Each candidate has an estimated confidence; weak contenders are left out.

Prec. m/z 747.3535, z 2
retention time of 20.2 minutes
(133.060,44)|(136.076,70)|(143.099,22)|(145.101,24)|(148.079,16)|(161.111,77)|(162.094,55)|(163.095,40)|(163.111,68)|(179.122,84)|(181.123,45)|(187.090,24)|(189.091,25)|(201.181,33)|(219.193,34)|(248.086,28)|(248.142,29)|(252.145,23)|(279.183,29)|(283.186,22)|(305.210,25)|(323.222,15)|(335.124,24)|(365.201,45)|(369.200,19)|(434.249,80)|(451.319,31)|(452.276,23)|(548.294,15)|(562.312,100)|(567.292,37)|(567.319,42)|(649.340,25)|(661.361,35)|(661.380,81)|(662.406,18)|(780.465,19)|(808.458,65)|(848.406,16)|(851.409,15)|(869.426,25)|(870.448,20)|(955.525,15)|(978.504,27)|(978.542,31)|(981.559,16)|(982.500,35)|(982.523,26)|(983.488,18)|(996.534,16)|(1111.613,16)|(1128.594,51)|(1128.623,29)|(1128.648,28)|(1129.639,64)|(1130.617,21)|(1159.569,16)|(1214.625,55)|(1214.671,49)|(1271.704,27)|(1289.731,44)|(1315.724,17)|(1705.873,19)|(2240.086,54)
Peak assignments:
m/z 133.060: y1
m/z 136.076: imm(Y)
m/z 248.086: y2
m/z 305.210: tag ion
m/z 335.124: y3
m/z 434.249: b1
m/z 562.312: b2
m/z 661.380: b3
m/z 808.458: b4
m/z 978.504: b6-H2O
m/z 996.534: b6
Plausible peptides:
- (itraq8)-EQVFSTYSDN (prob. 0.99)
Modified residues: an iTRAQ 8-plex tag on the N-terminus; Chemical formula: C58[13C]7H96N15[15N]O24; Calculated monoisotopic mass: 1492.6989 Da; Precursor mass error: -4.3 ppm; Matched intensity: 25%; Backbone bonds with an ion: 8 of 9; Measured neutral mass: 1492.692 Da; Order taken from the database: S5-T6

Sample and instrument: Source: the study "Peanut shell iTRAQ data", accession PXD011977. Sample organism: Arachis hypogaea. Proteolysis: trypsin. What were the spectra measured on? TripleTOF 5600.